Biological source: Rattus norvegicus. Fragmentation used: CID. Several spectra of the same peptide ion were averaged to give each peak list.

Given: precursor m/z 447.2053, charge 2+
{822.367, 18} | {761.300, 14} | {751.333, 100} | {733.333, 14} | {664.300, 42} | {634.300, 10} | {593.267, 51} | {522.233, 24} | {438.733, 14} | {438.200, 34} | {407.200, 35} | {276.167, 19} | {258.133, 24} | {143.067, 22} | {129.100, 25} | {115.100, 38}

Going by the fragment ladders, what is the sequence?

In neutral form, the 2+ precursor at m/z 447.2053 has a mass of 892.396 Da.

y ladder, starting at 19.018 for water plus a proton, read from the C-terminus:
y(n) 407.200: +388.182 = residues left unassigned
y(n) 522.233: +115.033 = D
y(n) 593.267: +71.034 = A
y(n) 664.300: +71.033 = A
y(n) 751.333: +87.033 = S
y(n) 822.367: +71.034 = A
Remaining mass between the last y ion and MH+: 71.04 = A

Putting the steps together: AASAAD[gap 388.182]. This is not a full sequence.

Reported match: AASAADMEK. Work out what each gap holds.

The gap of 388.182 is MEK, calculated 388.178.
Peptide mass: 892.396 Da (calculated).

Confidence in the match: confident, 99%
Fragment matches:
m/z 407.200: y3+
m/z 522.233: y4+
m/z 593.267: y5+
m/z 664.300: y6+
m/z 751.333: y7+
m/z 822.367: y8+
m/z 129.100: y1-H2O+
m/z 733.333: y7-H2O+
m/z 438.200: precursor-H2O++